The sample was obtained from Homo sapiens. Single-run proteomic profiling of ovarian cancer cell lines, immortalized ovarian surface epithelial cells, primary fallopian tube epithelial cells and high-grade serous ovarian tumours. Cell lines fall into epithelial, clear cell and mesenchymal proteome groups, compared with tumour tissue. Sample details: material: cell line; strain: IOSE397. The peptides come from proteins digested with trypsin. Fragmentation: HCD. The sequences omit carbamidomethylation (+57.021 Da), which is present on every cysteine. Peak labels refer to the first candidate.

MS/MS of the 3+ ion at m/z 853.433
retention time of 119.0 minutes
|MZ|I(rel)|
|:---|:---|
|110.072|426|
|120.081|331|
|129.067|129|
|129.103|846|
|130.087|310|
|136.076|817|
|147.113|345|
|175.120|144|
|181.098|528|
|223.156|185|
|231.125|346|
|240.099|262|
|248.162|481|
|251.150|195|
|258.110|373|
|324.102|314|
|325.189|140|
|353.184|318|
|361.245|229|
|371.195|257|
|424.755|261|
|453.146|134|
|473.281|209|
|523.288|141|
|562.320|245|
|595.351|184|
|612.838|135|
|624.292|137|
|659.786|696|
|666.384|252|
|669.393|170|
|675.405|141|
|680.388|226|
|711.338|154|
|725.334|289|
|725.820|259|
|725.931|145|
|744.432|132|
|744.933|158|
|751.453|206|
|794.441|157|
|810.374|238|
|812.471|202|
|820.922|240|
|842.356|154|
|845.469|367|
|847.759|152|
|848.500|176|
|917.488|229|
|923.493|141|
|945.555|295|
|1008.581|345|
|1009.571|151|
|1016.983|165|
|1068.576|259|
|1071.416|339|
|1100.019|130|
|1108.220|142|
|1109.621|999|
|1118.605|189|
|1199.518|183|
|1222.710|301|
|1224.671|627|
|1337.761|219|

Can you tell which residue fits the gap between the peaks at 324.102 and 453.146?
The gap amounts to 129.044; the matching residue is glutamate (E) at residue mass 129.043.

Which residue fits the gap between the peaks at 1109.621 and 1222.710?
Spacing 113.089 -> leucine or isoleucine (L/I), residue mass 113.084.

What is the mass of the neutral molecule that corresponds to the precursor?
Using (m/z − 1.00728) × 3, the mass is 2557.277 Da.

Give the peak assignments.
- y1 +K, 147.113
- y2 +T, 248.162
- y3 +L, 361.245
- y5 +SF, 595.351
- y6 +A, 666.384
- y7 +Q, 794.441
- y9 +TL, 1008.581
- y10 +T, 1109.621
- y11 +I, 1222.710
- y12++ +H, 680.388
- y13++ +K, 744.432
- b2 +YC, 324.102
- b3 +E, 453.146
- b6 +NKF, 842.356
- b8 +ND, 1071.416
- b9 +K, 1199.518
- b11++ +HI, 725.334
- y1-H2O, 129.103
- y1-NH3, 130.087
- y16-H2O++, 923.493
- b10-H2O++, 659.786
- b17-H2O++, 1016.983
- precursor-NH3+++, 847.759
- internal HI-CO, 223.156
- internal HI, 251.150
- imm(H), 110.072
- imm(F), 120.081
- imm(Y), 136.076
- y13++ 13C, 744.933

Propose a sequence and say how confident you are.
YCENKFNDKHITTLQASFLTK (99%)

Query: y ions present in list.
y1, y2, y3, y5, y6, y7, y9, y10, y11, y12 and y13.